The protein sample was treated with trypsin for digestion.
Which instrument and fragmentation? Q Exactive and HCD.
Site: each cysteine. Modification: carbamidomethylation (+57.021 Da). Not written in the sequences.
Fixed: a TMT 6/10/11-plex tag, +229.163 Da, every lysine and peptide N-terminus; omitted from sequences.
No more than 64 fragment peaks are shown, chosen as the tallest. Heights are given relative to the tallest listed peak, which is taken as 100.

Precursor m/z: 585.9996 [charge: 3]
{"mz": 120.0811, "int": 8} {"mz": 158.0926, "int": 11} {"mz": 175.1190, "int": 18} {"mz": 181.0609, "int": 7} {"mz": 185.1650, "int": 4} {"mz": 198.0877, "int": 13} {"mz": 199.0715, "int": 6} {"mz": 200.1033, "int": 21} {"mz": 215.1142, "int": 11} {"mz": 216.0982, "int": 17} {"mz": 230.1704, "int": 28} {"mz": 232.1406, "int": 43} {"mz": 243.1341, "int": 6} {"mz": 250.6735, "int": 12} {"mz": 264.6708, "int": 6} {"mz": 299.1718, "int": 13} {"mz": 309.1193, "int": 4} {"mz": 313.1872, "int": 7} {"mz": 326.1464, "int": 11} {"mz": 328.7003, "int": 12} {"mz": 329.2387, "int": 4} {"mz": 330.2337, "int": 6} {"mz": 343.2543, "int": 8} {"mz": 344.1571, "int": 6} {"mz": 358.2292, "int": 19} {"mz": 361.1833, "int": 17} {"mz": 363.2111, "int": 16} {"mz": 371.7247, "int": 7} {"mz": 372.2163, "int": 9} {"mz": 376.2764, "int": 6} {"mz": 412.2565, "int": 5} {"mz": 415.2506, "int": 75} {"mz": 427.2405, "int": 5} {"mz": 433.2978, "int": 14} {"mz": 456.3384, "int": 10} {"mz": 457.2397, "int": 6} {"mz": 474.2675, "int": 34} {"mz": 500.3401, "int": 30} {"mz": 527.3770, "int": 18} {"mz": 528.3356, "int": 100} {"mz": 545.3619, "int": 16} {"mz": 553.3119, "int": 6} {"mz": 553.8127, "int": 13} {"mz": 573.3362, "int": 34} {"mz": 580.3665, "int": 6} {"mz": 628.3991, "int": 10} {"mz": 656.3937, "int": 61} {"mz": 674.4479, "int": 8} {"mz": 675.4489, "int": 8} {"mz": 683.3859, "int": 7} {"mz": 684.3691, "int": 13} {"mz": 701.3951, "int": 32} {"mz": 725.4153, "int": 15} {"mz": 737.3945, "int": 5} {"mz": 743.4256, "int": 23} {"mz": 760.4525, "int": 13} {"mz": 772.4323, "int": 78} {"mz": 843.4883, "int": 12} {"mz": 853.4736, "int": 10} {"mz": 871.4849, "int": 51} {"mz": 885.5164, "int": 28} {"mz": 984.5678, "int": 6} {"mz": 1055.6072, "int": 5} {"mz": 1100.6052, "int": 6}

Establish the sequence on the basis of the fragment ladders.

Neutral mass 1754.977 Da (precursor m/z 585.9996, 3+).

The y ions, taken from the C-terminus, build up from water plus a proton (19.018):
y1 175.1190: +156.1012 = R
y2 232.1406: +57.0216 = G
y3 361.1833: +129.0427 = E
y4 474.2675: +113.0842 = L/I
y5 573.3362: +99.0687 = V
y6 701.3951: +128.0589 = Q
y7 772.4323: +71.0372 = A
y8 885.5164: +113.0841 = L/I
y10 1100.6052: +215.0888 = perhaps N + T, or Q + S (order unknown)
Mass difference, last y ion to MH+: 655.38 = a gap (residues unknown)

b-ion series, N-terminus onward, starting at 1.007 (a proton):
b1 358.2292: +357.2219 = Q with the terminal +229.16
b2 415.2506: +57.0214 = G
b3 528.3356: +113.0850 = L/I
b4 656.3937: +128.0581 = Q
b5 743.4256: +87.0319 = S
b6 871.4849: +128.0593 = Q
b7 984.5678: +113.0829 = L/I
b8 1055.6072: +71.0394 = A

The peptide comes out as QGLQSQIAQVLEGR, calculated mass 1754.984 Da. Caveat: nothing in these steps tells L from I.

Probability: 0.99
Labelled peaks: 175.1190 = y1, 232.1406 = y2, 361.1833 = y3, 474.2675 = y4, 573.3362 = y5, 701.3951 = y6, 772.4323 = y7, 885.5164 = y8, 1100.6052 = y10, 358.2292 = b1, 415.2506 = b2, 528.3356 = b3, 656.3937 = b4, 743.4256 = b5, 871.4849 = b6, 984.5678 = b7, 1055.6072 = b8, 158.0926 = y1-NH3, 215.1142 = y2-NH3, 344.1571 = y3-NH3, 457.2397 = y4-NH3, 683.3859 = y6-H2O, 684.3691 = y6-NH3, 725.4153 = b5-H2O, 853.4736 = b6-H2O, 330.2337 = a1, 500.3401 = a3, 628.3991 = a4, 843.4883 = a6, 198.0877 = internal-QS-H2O, 200.1033 = internal-AQ, 216.0982 = internal-QS, 243.1341 = internal-LE, 299.1718 = internal-GLQ, 313.1872 = internal-QIA, 412.2565 = internal-IAQV, 230.1704 = tag ion